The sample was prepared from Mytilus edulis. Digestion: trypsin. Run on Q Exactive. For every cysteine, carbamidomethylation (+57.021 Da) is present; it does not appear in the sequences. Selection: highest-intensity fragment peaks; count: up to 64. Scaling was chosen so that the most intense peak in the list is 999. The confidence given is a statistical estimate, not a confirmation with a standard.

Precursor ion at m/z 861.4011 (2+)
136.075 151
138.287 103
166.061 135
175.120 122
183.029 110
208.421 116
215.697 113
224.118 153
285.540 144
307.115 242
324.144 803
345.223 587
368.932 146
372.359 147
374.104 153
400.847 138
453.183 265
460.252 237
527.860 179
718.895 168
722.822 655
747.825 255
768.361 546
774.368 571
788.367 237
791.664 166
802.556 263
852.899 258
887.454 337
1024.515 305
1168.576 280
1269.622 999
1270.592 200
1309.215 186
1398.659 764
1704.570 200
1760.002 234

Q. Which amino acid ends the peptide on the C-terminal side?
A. The residue is arginine (R).

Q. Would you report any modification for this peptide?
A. No, there is none to report.

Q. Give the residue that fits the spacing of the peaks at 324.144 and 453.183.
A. The separation is 129.039, consistent with glutamate (E) at residue mass 129.043.

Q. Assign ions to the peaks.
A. 175.120 -> y_1 | 345.223 -> y_3 | 460.252 -> y_4 | 774.368 -> y_8 | 887.454 -> y_9 | 1024.515 -> y_10 | 1168.576 -> y_12 | 1269.622 -> y_13 | 1398.659 -> y_14 | 768.361 -> y_15 2+ | 324.144 -> b_2 | 453.183 -> b_3 | 852.899 -> precursor-NH3 2+

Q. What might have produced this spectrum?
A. WHETGSHIAAGDDIGR - very strong, 99%

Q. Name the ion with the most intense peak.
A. m/z 1269.622 represents y_13, namely the last 13 residues (TGSHIAAGDDIGR), charge 1+.